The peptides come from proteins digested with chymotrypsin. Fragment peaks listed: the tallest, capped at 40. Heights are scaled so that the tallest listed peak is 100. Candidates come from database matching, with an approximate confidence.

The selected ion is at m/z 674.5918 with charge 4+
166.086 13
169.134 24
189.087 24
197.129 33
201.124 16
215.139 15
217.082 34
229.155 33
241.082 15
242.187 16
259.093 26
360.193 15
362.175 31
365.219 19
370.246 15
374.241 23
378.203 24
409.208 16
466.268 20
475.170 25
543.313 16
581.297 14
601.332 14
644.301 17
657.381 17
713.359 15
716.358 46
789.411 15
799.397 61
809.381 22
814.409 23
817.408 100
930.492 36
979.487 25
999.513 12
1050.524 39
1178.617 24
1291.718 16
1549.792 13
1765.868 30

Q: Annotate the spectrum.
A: 166.09 is y1 +F | 365.22 is y3 +KA | 466.27 is y4 +T | 581.30 is y5 +D | 809.38 is y8 +GGN | 979.49 is y10 +GL | 1050.52 is y11 +A | 1178.62 is y12 +K | 1549.79 is y15 +EEI | 1765.87 is y17 +SE | 242.19 is b2 +KI | 370.25 is b4 +GA | 601.33 is b7 +SGS | 716.36 is b8 +D | 817.41 is b9 +T | 409.21 is b9^2 | 930.49 is b10 +L | 799.40 is b9-H2O | 999.51 is b11-H2O | 814.41 is b16-H2O^2 | 789.41 is a9 | 189.09 is DT-CO internal | 197.13 is TL-H2O internal | 201.12 is LS internal | 215.14 is TL internal | 217.08 is DT internal | 241.08 is EE-H2O internal | 259.09 is EE internal | 475.17 is SEEE internal

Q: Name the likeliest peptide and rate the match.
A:
  KIGASGSDTLSEEEIKAGLGGNDTKAF, probability 99%